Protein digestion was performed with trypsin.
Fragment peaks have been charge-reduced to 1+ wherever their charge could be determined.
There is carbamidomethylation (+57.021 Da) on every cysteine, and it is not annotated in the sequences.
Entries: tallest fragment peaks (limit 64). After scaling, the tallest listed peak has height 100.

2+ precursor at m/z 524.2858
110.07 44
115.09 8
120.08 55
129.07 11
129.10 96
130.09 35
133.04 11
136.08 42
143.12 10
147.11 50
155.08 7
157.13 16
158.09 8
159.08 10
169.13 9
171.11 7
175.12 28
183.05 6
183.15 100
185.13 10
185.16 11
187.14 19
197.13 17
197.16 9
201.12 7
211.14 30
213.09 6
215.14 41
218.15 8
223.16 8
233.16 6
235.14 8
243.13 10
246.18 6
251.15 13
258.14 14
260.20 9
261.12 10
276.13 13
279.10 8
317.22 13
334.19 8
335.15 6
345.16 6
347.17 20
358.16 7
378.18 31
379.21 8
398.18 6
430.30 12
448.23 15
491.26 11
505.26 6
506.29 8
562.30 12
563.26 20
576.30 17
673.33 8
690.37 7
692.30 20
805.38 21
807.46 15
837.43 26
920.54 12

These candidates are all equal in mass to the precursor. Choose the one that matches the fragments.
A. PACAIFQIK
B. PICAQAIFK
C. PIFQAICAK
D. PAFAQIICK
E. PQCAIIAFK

Option C. Ion types: b and y; matched: 2 for A, 3 for B, 7 for C, 1 for D and 1 for E.

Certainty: 0.99
Explained peaks:
mz,ion
120.08,F immonium
129.10,y1-H2O
130.09,y1-NH3
133.04,C(cam) immonium
147.11,y1
183.15,a2
201.12,y2-NH3
211.14,b2
218.15,y2
345.16,int AIC
347.17,int FQA
378.18,y3
491.26,y4
562.30,y5
673.33,y6-NH3
837.43,y7